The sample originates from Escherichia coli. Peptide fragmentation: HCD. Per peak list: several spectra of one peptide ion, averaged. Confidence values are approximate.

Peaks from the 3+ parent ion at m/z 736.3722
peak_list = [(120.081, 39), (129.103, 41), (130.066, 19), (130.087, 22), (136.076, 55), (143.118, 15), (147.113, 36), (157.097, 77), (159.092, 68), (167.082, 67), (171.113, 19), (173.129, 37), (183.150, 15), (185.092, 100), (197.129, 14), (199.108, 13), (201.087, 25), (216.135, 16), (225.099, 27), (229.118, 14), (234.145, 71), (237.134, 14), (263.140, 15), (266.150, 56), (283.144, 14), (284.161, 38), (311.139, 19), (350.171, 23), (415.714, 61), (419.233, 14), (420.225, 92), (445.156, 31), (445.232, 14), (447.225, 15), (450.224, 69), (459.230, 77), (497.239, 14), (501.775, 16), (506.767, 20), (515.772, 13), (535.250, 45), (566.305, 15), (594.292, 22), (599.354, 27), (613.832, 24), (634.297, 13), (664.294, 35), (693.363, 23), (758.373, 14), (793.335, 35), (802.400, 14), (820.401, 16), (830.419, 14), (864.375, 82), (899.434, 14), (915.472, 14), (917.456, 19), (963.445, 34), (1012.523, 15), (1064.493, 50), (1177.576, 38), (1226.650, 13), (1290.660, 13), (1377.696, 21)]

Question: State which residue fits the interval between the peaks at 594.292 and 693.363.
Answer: The match is valine (V): gap 99.071, residue mass 99.068.

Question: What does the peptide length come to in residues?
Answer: The peptide is 19 residues long.

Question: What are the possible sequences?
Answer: PSVYFVHSILTVAEEDWSK
Match probability: 99%
Close rivals: none found

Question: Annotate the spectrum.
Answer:
147.113  y1
234.145  y2
420.225  y3
535.250  y4
664.294  y5
793.335  y6
864.375  y7
963.445  y8
1064.493  y9
1177.576  y10
1290.660  y11
1377.696  y12
185.092  b2
284.161  b3
447.225  b4
594.292  b5
693.363  b6
830.419  b7
415.714  b7(2+)
917.456  b8
459.230  b8(2+)
515.772  b9(2+)
129.103  y1-18
130.087  y1-17
216.135  y2-18
167.082  b2-18
266.150  b3-18
450.224  b8-18(2+)
1012.523  b9-18
506.767  b9-18(2+)
1226.650  b11-18
613.832  b11-18(2+)
157.097  a2
419.233  a4
566.305  a5
143.118  internal VA-28
171.113  internal VA
201.087  internal AE
225.099  internal HS
237.134  internal VH
263.140  internal VY
283.144  internal YF-28
311.139  internal YF
350.171  internal SVY
445.156  internal AEED
497.239  internal SVYF
120.081  imm F
136.076  imm Y
159.092  imm W